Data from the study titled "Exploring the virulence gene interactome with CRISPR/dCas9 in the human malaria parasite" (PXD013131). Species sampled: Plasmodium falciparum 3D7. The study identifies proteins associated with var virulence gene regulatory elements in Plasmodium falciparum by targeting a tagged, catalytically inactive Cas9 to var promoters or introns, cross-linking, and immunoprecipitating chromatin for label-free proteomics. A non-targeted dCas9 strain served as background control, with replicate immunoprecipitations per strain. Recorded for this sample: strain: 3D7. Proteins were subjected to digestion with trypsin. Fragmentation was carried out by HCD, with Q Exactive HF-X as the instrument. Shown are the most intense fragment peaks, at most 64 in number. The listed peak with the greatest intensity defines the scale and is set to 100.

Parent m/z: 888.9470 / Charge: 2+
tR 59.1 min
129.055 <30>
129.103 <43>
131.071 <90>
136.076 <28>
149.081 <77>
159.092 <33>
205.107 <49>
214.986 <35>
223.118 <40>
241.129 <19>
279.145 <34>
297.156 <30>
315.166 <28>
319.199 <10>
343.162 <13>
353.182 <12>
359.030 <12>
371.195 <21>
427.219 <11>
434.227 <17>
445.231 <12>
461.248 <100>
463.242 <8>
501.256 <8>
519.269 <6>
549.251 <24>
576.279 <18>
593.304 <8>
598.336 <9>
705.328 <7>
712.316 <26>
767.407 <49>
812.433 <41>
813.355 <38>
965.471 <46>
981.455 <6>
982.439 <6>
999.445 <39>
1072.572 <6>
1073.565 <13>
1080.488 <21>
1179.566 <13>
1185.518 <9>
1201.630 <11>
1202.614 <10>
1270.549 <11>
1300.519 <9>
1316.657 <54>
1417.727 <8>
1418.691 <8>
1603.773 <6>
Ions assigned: y(4) (461.248); y(5) +D (576.279); y(6) +E (705.328); y(8) +IF (965.471); y(9) +D (1080.488); y(10) +V (1179.566); y(13)++ +VVR (767.407); b(4) (343.162); b(6) +VR (598.336); b(8) +VD (812.433); b(10) +IF (1072.572); b(11) +E (1201.630); b(12) +D (1316.657); y(12)-NH3 (1417.727); a(4) (315.166); int. GDVV (371.195)
Best candidate: AGDVVRVDIFEDTQGR - secure
Elemental formula: C75H121N23O27
Monoisotopic mass: 1775.8802 Da
Stretches of unproven order: A1-D3, V5-R6, I9-F10, T13-R16